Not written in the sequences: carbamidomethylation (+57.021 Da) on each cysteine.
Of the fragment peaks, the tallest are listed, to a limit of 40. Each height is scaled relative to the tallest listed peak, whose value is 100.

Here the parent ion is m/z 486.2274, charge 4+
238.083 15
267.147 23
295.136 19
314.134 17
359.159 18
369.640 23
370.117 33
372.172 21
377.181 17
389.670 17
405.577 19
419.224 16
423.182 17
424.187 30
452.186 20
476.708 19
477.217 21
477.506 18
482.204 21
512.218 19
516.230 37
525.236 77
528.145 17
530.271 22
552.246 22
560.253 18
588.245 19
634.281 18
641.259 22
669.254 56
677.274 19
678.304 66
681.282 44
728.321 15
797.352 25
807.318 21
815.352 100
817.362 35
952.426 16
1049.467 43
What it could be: {"FFQEEVIPHHSEWEK": 0.90}
Molecular formula: C91H124N22O26
Monoisotopic mass: 1940.9057 Da
Peak annotations: a2+ at 267.147, b2+ at 295.136, int. PHH at 372.172, y7++ at 476.708, y8-H2O++ at 516.230, y8++ at 525.236, b4+ at 552.246, int. PHHSE at 588.245, y5+ at 678.304, b5+ at 681.282, y6-H2O+ at 797.352, y6+ at 815.352, y7+ at 952.426, y8+ at 1049.467

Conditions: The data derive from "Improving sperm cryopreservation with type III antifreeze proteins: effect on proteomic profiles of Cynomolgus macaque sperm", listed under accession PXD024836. Conditions of this sample: organism: Macaca fascicularis; material: sperm. Proteins were subjected to digestion with trypsin. Measured on timsTOF Pro.